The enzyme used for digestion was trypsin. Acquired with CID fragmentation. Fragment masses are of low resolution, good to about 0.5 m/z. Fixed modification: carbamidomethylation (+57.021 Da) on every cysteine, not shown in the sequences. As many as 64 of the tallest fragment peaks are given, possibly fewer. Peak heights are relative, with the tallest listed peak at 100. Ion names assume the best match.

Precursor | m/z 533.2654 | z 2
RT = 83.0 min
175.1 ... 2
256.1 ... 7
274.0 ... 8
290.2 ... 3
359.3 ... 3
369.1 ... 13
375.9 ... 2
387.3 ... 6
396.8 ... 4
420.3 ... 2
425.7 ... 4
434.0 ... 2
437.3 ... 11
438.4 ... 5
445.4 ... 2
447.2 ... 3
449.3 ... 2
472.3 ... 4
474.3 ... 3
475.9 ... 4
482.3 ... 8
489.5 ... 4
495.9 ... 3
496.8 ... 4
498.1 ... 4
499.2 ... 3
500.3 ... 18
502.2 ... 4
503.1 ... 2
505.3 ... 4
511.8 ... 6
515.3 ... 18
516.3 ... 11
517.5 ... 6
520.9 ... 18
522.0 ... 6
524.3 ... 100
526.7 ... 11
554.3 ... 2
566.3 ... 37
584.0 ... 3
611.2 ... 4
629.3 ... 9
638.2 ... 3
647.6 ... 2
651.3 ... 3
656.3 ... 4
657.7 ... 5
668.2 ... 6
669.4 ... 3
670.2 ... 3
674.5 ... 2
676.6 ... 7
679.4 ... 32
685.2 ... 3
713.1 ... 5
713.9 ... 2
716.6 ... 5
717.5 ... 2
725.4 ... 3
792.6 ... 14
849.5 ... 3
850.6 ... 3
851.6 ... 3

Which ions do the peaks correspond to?
175.1 y1 | 290.2 y2 | 437.3 y3 | 566.3 y4 | 679.4 y5 | 792.6 y6 | 274.0 b3 | 387.3 b4 | 500.3 b5 | 629.3 b6 | 256.1 b3-H2O | 369.1 b4-H2O | 482.3 b5-H2O | 611.2 b6-H2O | 524.3 precursor-H2O++

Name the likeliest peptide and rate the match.
DGTLIEFDR (confidence 99%)

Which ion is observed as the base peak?
mz=524.3; ion=precursor-H2O++; description=the whole peptide after loss of water